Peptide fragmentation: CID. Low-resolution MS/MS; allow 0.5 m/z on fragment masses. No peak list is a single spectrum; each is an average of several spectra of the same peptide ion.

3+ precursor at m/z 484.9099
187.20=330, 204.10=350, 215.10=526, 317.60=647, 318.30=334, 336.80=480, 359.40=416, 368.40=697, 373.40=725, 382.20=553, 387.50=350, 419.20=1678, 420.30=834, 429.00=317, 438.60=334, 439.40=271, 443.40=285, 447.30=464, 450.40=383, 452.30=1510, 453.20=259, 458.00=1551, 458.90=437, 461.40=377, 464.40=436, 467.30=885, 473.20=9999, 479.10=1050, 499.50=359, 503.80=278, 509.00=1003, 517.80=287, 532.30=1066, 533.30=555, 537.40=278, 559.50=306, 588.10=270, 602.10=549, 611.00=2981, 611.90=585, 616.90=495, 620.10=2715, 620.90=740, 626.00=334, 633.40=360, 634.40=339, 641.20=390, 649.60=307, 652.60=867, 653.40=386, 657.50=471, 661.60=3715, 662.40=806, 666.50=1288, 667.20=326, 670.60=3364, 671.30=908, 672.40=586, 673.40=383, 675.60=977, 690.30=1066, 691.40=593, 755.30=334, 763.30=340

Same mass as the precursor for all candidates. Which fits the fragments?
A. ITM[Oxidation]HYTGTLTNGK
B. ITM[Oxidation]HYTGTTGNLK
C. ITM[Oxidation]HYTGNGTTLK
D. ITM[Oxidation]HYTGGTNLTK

Choice A (ITM[Oxidation]HYTGTLTNGK). Matched b and y ions stand at 17 for A, 14 for B, 12 for C and 12 for D.

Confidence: 0.99
Peak labels:
y2 +GK	204.10
y3 +N	318.30
y4 +T	419.20
y5 +L	532.30
y6 +T	633.40
y7 +G	690.30
y11^2	620.10
y12^2 +T	670.60
b2 +IT	215.10
b6	763.30
y11-H2O^2	611.00
y12-H2O^2	661.60
b8-H2O^2	452.30
b9-H2O^2	509.00
prec-H2O^3	479.10
y7 M+1	691.40